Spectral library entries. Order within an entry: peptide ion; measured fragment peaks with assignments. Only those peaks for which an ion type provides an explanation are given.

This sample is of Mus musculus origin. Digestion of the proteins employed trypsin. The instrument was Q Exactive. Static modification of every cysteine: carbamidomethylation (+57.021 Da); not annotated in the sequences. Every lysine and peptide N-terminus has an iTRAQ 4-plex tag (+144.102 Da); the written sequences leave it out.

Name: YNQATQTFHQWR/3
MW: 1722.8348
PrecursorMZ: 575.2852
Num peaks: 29
101.071 22 Imm-Q
110.071 82 Imm-H
120.081 57 Imm-F
136.076 61 Imm-Y
145.108 64 intact tag
158.092 22 y1-NH3
159.092 16 Imm-W
175.119 100 y1
308.173 18 b1
313.662 32 y4^2
344.168 11 y2-NH3
361.199 25 y2
422.217 23 b2
472.230 10 y3-NH3
489.257 52 y3
522.279 18 a3
550.274 81 b3
593.314 14 a4
621.311 54 b4
626.316 75 y4
704.348 32 b5-H2O
722.361 14 b5
773.385 54 y5
850.421 12 b6
874.433 58 y6
933.457 11 b7-H2O
985.465 17 y7-NH3
1002.492 23 y7
1103.530 18 y8
Confidence: almost certain, 99%

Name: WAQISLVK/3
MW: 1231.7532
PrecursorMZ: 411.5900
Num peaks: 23
101.071 3 Imm-Q
145.108 18 intact tag
159.092 2 Imm-W
173.128 15 IS-CO internal
183.113 2 IS-H2O internal
201.123 9 IS internal
274.188 2 y1-NH3
291.215 100 y1
303.194 3 a1
331.188 17 b1
372.273 1 y2-H2O
374.230 3 a2
390.283 72 y2
402.225 24 b2
502.289 18 a3
503.367 21 y3
530.284 76 b3
590.400 15 y4
615.374 3 a4
626.342 1 b4-NH3
643.369 9 b4
712.390 12 b5-H2O
730.402 3 b5
Confidence: almost certain, 99%

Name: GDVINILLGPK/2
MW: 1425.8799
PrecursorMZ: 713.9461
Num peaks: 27
145.108 22 intact tag
155.081 3 GP internal
174.136 3 a1
200.139 6 IN-CO internal
202.130 6 b1
228.134 12 IN internal
291.215 38 y1
317.158 100 b2
341.218 8 INI internal
388.232 14 a3
388.267 70 y2
416.226 78 b3
427.278 6 y3-H2O
445.289 82 y3
501.316 8 a4
529.310 31 b4
558.373 38 y4
615.359 9 a5
626.326 5 b5-NH3
643.353 100 b5
671.458 22 y5
728.444 6 a6
756.437 37 b6
784.542 8 y6
869.521 12 b7
898.585 12 y7
1011.666 7 y8
Confidence: almost certain, 99%

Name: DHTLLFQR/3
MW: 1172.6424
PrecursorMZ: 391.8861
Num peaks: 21
101.071 4 Imm-Q
110.071 53 Imm-H
112.087 4 Imm-R-NH3
120.081 35 Imm-F
145.108 100 intact tag
158.092 11 y1-NH3
175.119 44 y1
199.101 10 b2^2
232.141 3 a1
240.620 6 b3-H2O^2
260.136 12 b1
282.168 5 y4^2
286.151 10 y2-NH3
303.178 8 y2
369.200 3 a2
397.195 14 b2
433.219 4 y3-NH3
450.246 20 y3
480.232 8 b3-H2O
563.330 20 y4
676.414 5 y5
Confidence: almost certain, 99%

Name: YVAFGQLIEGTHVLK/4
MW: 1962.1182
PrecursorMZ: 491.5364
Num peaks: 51
101.071 5 Imm-Q
102.055 6 Imm-E
110.071 19 Imm-H
120.081 66 Imm-F
136.076 5 Imm-Y
145.109 15 intact tag
169.061 5 EG-H2O internal
186.087 11 GQ internal
187.072 3 EG internal
199.180 14 LI-CO internal
205.097 3 FG internal
209.140 8 HV-CO internal
215.139 8 IE-CO internal
227.175 5 LI internal
237.134 8 HV internal
239.114 4 TH internal
243.134 6 IE internal
280.178 5 a1
282.145 2 IEG-H2O internal
291.215 66 y1
296.135 8 GTH internal
300.155 3 IEG internal
308.172 23 b1
320.717 28 y4^2
371.241 5 y5^2
390.746 3 y6-H2O^2
395.204 6 GTHV internal
399.752 16 y6^2
404.299 89 y2
407.241 32 b2
425.178 7 EGTH internal
450.283 8 a3
455.267 27 y7-H2O^2
464.270 25 y7^2
478.278 100 b3
503.367 47 y3
511.809 3 y8-H2O^2
520.815 23 y8^2
577.356 6 y9^2
597.352 12 a4
625.347 25 b4
632.873 2 y10-NH3^2
640.426 16 y4
682.369 18 b5
741.474 3 y5
782.432 4 a6
798.497 14 y6
810.427 19 b6
909.527 4 y7-H2O
923.508 3 b7
927.538 10 y7
Confidence: almost certain, 99%